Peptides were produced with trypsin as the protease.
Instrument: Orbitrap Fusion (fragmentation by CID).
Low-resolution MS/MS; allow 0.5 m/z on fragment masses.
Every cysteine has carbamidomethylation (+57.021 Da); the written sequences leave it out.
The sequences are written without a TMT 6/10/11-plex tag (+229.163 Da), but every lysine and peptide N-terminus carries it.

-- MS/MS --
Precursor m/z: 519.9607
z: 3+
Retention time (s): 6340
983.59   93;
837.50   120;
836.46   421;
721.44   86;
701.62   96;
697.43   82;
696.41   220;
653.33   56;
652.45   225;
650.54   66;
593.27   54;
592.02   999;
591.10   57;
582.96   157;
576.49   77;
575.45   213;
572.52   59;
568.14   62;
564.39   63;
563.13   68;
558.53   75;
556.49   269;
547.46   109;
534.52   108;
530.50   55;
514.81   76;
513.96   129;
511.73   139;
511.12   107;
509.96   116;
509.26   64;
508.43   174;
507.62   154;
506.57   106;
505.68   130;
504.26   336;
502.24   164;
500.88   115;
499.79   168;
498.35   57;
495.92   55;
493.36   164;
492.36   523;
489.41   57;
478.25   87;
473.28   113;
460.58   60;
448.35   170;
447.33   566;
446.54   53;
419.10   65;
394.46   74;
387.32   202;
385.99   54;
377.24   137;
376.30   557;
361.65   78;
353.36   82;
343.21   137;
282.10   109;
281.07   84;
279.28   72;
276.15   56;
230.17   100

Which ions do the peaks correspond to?
376.30 is y1 +K; 447.33 is y2 +A; 575.45 is y3 +Q; 498.35 is y7++; 650.54 is b4; 721.44 is b5 +A; 836.46 is b6 +D; 983.59 is b7 +F; 492.36 is b7++; 556.49 is b8++ +Q; 592.02 is b9++ +A; 547.46 is b8-H2O++; 582.96 is b9-H2O++; 478.25 is a2; 513.96 is precursor-H2O+++; 377.24 is y1 13C; 448.35 is y2 13C; 576.49 is y3 13C

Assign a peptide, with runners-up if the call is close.
1. YIGSADFQAK 99%